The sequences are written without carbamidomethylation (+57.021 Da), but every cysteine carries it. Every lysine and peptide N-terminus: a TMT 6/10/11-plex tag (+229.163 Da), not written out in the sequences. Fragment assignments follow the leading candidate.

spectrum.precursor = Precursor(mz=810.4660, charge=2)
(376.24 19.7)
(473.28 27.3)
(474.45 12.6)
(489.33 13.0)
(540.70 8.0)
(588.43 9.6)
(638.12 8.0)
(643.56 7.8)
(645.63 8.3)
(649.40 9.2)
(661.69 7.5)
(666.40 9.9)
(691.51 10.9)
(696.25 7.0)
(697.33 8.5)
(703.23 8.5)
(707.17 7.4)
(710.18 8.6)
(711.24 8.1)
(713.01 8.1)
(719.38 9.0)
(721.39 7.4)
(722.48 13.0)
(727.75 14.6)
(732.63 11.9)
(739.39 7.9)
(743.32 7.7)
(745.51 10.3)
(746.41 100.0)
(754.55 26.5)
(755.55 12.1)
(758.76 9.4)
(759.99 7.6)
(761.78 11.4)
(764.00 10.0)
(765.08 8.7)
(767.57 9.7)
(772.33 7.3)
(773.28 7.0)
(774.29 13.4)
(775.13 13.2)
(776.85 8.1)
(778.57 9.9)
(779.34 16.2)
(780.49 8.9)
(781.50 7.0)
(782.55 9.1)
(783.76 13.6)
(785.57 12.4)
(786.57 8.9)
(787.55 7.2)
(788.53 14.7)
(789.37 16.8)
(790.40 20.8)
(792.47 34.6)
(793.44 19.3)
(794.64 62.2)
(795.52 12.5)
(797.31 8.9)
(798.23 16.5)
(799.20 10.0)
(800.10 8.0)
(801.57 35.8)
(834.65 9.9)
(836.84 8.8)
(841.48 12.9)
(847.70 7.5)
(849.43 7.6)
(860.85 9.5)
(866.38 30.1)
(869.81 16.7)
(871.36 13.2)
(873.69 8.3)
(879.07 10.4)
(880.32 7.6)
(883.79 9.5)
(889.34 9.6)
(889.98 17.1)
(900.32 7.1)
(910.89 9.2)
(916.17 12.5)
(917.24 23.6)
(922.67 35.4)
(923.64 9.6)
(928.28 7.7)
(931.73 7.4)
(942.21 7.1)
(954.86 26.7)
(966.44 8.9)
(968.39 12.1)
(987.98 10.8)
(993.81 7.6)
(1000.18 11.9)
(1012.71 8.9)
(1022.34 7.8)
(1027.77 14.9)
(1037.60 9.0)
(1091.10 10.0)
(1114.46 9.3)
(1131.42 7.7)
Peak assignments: 376.24 [y1], 489.33 [y2], 666.40 [b3], 754.55 [y5], 755.55 [y5 isotope], 779.34 [b4], 780.49 [b4 isotope], 801.57 [precursor-H2O++], 841.48 [y6], 866.38 [b5], 1131.42 [b8]
Hits:
#1 EFCLSPPALK: strong, 90%
Mods: only the fixed ones | Chemical formula: C69[13C]8H124N14[15N]2O19S | Error: +1.0 ppm | Intensity explained: 14% | Cleavages seen: 5 of 9 | From protein: Complement component C7 (C7, D3YXF5) | Protein positions: 569-578 | Taxon: Mus musculus | Observed mass: 1618.917 Da | Residues whose order the peaks leave open: E1-C3, P6-A8

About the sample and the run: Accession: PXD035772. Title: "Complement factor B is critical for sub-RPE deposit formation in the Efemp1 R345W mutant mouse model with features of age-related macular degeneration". Origin (species): Mus musculus. Cleavage enzyme: trypsin. These are CID spectra acquired on Orbitrap Fusion Lumos. Fragments were measured at unit resolution, so match them within 0.5 m/z.